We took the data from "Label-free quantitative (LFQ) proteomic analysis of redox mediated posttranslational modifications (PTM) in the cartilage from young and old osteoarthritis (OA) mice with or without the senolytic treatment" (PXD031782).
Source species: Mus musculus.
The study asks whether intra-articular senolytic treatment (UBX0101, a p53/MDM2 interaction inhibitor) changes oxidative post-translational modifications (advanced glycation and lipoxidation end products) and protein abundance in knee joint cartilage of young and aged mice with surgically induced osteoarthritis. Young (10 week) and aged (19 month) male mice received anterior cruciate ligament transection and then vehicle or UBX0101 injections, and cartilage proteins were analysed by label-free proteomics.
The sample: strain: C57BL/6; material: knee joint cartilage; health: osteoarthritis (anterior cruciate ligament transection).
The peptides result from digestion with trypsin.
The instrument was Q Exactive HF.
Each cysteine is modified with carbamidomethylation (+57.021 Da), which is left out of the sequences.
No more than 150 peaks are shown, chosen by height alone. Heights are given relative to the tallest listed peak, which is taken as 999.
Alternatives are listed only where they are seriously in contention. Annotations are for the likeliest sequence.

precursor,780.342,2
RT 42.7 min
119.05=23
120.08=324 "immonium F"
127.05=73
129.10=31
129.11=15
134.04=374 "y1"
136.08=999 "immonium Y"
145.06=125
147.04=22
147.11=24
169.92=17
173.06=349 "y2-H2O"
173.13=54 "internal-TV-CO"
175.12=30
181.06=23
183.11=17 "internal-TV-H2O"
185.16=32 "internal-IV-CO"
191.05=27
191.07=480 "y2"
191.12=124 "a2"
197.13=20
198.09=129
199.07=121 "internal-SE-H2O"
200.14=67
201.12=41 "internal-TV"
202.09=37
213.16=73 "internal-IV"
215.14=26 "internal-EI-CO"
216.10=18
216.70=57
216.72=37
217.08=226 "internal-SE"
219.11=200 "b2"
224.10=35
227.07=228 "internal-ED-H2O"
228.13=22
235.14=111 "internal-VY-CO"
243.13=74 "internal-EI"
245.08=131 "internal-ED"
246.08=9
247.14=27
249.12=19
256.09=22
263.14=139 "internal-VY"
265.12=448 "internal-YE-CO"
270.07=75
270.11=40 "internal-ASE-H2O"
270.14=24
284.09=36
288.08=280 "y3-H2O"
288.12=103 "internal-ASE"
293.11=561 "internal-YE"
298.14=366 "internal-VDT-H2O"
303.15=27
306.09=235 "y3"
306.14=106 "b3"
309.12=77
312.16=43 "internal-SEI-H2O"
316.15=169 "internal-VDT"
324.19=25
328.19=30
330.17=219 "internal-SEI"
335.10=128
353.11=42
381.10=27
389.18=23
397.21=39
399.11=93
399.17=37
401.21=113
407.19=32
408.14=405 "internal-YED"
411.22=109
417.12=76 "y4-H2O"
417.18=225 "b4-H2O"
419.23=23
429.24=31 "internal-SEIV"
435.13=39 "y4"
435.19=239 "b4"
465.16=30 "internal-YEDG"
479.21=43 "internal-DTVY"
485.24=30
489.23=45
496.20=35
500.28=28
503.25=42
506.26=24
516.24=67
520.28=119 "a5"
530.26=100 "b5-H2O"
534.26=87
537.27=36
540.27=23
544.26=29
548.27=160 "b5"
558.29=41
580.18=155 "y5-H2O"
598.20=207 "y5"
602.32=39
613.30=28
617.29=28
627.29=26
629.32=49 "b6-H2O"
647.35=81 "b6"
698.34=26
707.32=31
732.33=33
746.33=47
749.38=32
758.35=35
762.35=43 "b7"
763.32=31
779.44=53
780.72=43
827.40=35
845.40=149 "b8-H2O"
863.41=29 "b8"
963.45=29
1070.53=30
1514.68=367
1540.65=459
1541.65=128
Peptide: FASEIVDTVYEDGD
Match confidence: near certain, 99%
Elemental formula: C68H98N14O28; Protein match: Collagen alpha-3(VI) chain (Col6a3, E9PWQ3); Protein's organism: Mus musculus; Observed mass: 1558.669 Da; Specificity: one end was not made by the enzyme; Residues the ladder does not order: F1-A2